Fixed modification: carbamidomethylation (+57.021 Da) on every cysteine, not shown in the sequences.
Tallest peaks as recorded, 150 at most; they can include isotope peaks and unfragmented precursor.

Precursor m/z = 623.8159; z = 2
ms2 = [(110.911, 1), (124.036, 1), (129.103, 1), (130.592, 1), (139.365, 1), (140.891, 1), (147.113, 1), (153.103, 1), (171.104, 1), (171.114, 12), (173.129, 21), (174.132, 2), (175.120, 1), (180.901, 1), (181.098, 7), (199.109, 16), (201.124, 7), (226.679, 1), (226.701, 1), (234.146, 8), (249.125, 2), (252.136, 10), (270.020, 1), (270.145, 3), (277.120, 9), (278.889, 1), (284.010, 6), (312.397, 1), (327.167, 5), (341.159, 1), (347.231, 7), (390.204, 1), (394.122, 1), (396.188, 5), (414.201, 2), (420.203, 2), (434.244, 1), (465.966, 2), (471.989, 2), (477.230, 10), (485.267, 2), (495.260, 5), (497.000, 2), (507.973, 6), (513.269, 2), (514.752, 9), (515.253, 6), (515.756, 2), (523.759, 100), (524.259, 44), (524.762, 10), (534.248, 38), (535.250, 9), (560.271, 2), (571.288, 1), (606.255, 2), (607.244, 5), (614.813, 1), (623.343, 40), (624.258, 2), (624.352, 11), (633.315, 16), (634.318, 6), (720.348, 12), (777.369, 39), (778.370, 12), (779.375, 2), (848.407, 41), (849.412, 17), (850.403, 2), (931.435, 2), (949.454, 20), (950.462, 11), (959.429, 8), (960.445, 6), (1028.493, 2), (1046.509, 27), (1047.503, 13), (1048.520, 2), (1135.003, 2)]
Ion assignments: 175.120 is y1 +R; 420.203 is y4 +GMG; 477.230 is y5 +G; 534.248 is y6 +G; 633.315 is y7 +V; 720.348 is y8 +S; 777.369 is y9 +G; 848.407 is y10 +A; 949.454 is y11 +T; 1046.509 is y12 +P; 523.759 is y12²⁺; 201.124 is b2 +SL; 931.435 is y11-H2O; 1028.493 is y12-H2O; 514.752 is y12-H2O²⁺; 571.288 is y13-H2O²⁺; 173.129 is a2; 614.813 is p-H2O²⁺; 171.114 is int(PT-CO); 181.098 is int(PT-H2O); 199.109 is int(PT); 252.136 is int(PTA-H2O); 270.145 is int(PTA); 327.167 is int(PTAG); 414.201 is int(PTAGS); 513.269 is int(PTAGSV); 174.132 is a2 13C; 515.253 is y12-H2O²⁺ 13C; 515.756 is y12-H2O²⁺ 13C2; 524.259 is y12²⁺ 13C; 524.762 is y12²⁺ 13C2; 535.250 is y6 13C; 634.318 is y7 13C; 778.370 is y9 13C; 779.375 is y9 13C2; 849.412 is y10 13C; 950.462 is y11 13C; 1047.503 is y12 13C
Plausible peptides:
1. SLPTAGSVGGGMGR	99%
Modifications: none
Theoretical neutral mass: 1245.6136 Da
Mass error: +2.9 ppm
Intensity explained: 78%
Bond coverage: 10 of 13
Protein's organism: Homo sapiens

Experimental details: Organism: Homo sapiens. The spectra were recorded with HCD fragmentation.